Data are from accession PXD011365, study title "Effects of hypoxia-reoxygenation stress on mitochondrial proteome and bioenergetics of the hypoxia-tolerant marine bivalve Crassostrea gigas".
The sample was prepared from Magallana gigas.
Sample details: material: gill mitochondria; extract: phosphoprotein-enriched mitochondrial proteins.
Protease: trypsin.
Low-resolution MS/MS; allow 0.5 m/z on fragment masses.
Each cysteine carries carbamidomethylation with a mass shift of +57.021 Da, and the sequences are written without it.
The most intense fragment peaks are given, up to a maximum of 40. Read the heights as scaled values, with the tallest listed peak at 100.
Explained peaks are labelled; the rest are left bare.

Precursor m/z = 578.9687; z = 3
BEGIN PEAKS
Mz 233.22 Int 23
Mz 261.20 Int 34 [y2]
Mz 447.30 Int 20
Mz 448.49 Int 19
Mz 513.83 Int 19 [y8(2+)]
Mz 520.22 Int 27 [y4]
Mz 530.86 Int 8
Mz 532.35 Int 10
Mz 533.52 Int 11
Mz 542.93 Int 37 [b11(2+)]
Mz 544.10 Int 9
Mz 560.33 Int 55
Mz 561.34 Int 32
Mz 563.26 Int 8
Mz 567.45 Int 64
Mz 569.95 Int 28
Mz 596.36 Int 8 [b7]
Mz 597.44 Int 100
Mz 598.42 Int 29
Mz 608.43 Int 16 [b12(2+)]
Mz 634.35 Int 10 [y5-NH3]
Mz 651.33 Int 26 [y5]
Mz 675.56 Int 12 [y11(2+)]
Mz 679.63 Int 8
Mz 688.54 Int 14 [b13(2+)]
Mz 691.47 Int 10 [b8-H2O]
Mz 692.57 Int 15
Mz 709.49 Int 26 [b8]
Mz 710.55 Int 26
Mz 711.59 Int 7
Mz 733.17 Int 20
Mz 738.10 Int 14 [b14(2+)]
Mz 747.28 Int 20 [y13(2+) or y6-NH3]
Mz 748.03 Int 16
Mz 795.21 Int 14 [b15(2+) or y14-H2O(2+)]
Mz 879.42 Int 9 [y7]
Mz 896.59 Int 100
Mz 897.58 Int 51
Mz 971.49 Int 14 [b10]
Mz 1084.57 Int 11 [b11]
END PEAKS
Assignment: AGIGSPLLFDLMCVNK
Chance of being right: 0.99
Could also be: nothing close
Monoisotopic mass: 1733.8844 Da; Precursor mass error: -0.1 ppm; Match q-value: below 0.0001; Organism: Magallana gigas; Order not fixed by the main ion series: A1-S5, P6-L7, N15-K16